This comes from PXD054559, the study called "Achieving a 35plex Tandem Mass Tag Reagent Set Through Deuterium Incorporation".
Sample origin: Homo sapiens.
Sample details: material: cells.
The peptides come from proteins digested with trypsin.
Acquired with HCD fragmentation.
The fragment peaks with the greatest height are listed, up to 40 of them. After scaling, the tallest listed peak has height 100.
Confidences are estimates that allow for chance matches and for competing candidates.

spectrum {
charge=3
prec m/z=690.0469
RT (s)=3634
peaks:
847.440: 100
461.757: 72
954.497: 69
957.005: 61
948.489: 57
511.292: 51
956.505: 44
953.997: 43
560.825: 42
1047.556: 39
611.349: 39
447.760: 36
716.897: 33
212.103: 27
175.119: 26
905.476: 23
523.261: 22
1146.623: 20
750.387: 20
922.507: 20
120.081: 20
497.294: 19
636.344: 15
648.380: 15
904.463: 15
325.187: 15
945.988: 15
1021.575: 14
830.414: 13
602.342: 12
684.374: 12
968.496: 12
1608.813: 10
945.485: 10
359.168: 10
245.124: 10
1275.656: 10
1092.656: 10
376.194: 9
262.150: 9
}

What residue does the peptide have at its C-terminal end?
The residue is arginine (R).

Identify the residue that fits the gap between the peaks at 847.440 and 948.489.
gap=101.049; residue=threonine (T); residue mass=101.048

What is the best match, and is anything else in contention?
{"[TMTpro]-RGFQEVVTPNIFNSR": "high, 99%"}

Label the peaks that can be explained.
175.119 y1+ +R; 262.150 y2+ +S; 376.194 y3+ +N; 523.261 y4+ +F; 636.344 y5+ +I; 750.387 y6+ +N; 847.440 y7+ +P; 948.489 y8+ +T; 1047.556 y9+ +V; 1146.623 y10+ +V; 1275.656 y11+ +E; 922.507 b5+; 461.757 b5++; 1021.575 b6+ +V; 511.292 b6++; 560.825 b7++ +V; 611.349 b8++ +T; 716.897 b10++ +PN; 245.124 y2-NH3+; 359.168 y3-NH3+; 830.414 y7-NH3+; 648.380 b3-NH3+; 905.476 b5-NH3+; 602.342 b8-H2O++; 684.374 parent-NH3+++; 212.103 int. PN; 325.187 int. PNI; 120.081 immonium F

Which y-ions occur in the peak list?
y1, y2, y3, y4, y5, y6, y7, y8, y9, y10 and y11.